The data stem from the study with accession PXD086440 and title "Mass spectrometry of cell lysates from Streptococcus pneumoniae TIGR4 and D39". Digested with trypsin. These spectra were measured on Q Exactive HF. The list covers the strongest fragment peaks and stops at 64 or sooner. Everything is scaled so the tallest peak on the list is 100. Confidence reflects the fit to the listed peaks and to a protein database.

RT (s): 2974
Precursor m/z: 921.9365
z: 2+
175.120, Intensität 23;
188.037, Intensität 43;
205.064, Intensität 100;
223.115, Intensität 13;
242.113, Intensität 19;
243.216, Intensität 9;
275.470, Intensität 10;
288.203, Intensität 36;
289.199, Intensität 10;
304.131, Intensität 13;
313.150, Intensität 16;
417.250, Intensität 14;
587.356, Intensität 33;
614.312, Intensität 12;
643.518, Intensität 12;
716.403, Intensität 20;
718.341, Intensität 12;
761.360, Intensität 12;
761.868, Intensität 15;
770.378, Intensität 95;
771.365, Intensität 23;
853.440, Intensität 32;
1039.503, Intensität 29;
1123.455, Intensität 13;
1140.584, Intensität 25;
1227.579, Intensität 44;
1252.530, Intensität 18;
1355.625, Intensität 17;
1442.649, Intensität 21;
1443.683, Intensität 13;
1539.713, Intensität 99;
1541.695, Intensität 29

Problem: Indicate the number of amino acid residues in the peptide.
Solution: A total of 18 residues.

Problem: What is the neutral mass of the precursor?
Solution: 1841.858 Da. Working: subtract the proton mass 1.00728 from the m/z, then multiply by 2.

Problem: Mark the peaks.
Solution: 205.064 b2; 1539.713 y15; 770.378 y15++; 1227.579 y11; 288.203 y2; 587.356 y5; 853.440 y7; 1039.503 y9; 1140.584 y10; 175.120 y1; 716.403 y6; 242.113 int(PSG); 313.150 int(PSGA); 761.868 y15-NH3++; 417.250 y3; 304.131 b3; 761.360 y15-H2O++; 614.312 y11++

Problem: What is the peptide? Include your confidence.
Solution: GM(ox)VPSGASTGEHEAVELR (99%)

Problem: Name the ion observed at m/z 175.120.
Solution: The peak at m/z 175.120 is the ion y1, which here means the last residue (R), charge 1+.

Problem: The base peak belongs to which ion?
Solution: The signal at m/z 205.064 is annotated b2: the first 2 residues (GM), charge 1+.